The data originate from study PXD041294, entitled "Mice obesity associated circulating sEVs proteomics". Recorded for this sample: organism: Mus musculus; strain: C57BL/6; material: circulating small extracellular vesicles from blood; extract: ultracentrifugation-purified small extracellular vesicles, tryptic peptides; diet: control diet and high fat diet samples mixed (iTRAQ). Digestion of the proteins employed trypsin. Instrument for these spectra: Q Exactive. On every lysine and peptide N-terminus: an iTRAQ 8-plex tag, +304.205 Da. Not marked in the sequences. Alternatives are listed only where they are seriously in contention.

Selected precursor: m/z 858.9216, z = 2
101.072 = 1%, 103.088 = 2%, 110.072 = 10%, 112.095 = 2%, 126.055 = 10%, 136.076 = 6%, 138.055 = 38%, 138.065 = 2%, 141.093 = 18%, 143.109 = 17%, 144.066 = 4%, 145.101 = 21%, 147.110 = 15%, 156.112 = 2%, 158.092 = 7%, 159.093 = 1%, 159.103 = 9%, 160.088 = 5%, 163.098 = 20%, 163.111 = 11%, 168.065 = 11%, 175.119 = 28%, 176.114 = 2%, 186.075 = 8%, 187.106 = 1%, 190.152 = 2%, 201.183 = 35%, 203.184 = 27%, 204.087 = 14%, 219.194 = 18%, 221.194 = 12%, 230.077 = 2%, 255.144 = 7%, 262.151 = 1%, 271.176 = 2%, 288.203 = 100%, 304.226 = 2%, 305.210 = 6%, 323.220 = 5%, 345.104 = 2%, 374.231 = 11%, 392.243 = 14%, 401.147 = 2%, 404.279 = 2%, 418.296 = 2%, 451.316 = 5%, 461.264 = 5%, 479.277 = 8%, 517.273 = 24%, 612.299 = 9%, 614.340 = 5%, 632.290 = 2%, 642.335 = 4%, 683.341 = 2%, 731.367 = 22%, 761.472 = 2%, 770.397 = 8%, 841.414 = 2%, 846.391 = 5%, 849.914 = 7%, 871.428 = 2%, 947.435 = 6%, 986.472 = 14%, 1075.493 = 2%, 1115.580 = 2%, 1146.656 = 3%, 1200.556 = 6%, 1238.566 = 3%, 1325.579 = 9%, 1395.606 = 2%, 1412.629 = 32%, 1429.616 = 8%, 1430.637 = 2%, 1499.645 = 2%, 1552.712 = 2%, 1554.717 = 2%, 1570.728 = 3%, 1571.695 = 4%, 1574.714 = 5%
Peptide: SSYQTDVDNDLR
Posterior probability: 99%
Chemical formula: C64[13C]7H113N20[15N]O28
Calculated monoisotopic mass: 1715.8269 Da
Precursor mass error: +1.0 ppm
Backbone bonds with an ion: 10 of 11
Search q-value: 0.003
Measured neutral mass: 1715.829 Da
Cleavage: one end was not made by the enzyme
Residues the ladder does not order: N9-D10
Labelled peaks: 288.203 = y_2; 1412.629 = b_10-NH3; 175.119 = y_1; 517.273 = y_4; 731.367 = y_6; 392.243 = b_1; 986.472 = b_6; 1325.579 = y_11; 479.277 = b_2; 770.397 = b_4; 1429.616 = b_10; 158.092 = y_1-NH3; 849.914 = prec-H2O++; 947.435 = y_8; 305.210 = cleaved tag; 136.076 = imm Y; 1200.556 = b_8; 614.340 = a_3; 846.391 = y_7; 461.264 = b_2-H2O; 642.335 = b_3; 1238.566 = y_10; 632.290 = y_5; 271.176 = y_2-NH3; 1075.493 = y_9; 345.104 = internal DND; 230.077 = internal DN; 101.072 = imm Q